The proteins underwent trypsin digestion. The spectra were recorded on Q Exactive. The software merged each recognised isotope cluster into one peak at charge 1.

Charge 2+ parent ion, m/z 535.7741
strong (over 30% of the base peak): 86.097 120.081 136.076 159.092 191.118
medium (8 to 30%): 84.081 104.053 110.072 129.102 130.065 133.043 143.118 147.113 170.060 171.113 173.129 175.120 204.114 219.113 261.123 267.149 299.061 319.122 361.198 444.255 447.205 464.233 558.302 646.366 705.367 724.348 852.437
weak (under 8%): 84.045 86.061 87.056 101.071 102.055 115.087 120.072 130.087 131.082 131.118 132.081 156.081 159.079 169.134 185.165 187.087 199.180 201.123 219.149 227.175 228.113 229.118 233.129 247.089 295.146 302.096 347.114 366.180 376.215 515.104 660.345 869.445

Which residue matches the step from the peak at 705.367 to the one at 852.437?
The gap amounts to 147.070; the matching residue is phenylalanine (F) at residue mass 147.068.

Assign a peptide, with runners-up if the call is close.
AFFFNPATR
Confidence: near certain
Could also be: none found

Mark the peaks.
120.08 is immonium F, 191.12 is a2, 852.44 is y7, 705.37 is y6, 219.11 is b2, 724.35 is b6, 558.30 is y5, 444.26 is y4, 175.12 is y1, 366.18 is b3, 87.06 is immonium N

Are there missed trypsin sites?
No site was missed.